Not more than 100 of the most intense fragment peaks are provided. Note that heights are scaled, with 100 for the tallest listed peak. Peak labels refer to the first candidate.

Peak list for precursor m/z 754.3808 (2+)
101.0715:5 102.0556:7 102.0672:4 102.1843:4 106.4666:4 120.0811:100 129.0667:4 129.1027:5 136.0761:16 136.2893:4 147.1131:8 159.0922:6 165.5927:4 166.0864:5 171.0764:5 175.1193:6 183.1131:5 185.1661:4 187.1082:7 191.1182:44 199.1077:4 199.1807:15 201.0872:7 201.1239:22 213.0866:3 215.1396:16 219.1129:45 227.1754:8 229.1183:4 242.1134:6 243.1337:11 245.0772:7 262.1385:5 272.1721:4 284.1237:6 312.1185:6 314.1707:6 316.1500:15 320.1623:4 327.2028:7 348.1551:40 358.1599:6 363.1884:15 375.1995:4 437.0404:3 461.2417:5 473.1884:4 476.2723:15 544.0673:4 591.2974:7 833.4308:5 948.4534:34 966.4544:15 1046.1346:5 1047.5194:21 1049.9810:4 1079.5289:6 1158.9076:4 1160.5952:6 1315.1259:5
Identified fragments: 147.11 [y1], 262.14 [y2], 363.19 [y3], 476.27 [y4], 591.30 [y5], 833.43 [y7], 948.45 [y8], 1047.52 [y9], 1160.60 [y10], 219.11 [b2], 348.16 [b3], 461.24 [b4], 129.10 [y1-18], 191.12 [a2], 320.16 [a3], 201.09 [int(AE)], 201.12 [int(LD-28)], 215.14 [int(LT)], 229.12 [int(LD)], 243.13 [int(EL)], 245.08 [int(DE)], 314.17 [int(AEL)], 358.16 [int(DEL)], 473.19 [int(DELD)], 102.06 [imm(E)], 120.08 [imm(F)]
Matches:
1. FAELVDELDLTDK (99%)
Modified residues: none | Error: +1.1 ppm | Matched intensity: 68% | Source protein: Disheveled-associated activator of morphogenesis 2 (DAAM2, Q86T65) | Residues: 52-64 | Measured neutral mass: 1506.747 Da | Order not shown by the fragments: F1-A2, E7-L8

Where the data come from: Origin (species): Homo sapiens. Label-free quantitative proteomics of microvessels isolated from human brain samples to measure drug-metabolizing enzymes, transporters and other proteins for use in physiologically based pharmacokinetic models. The samples are individual donor brains. Sample details: material: brain microvessels; extract: tryptic peptides (FASP). The peptides come from proteins digested with trypsin. Fragment spectra were generated by HCD and measured on Q Exactive HF.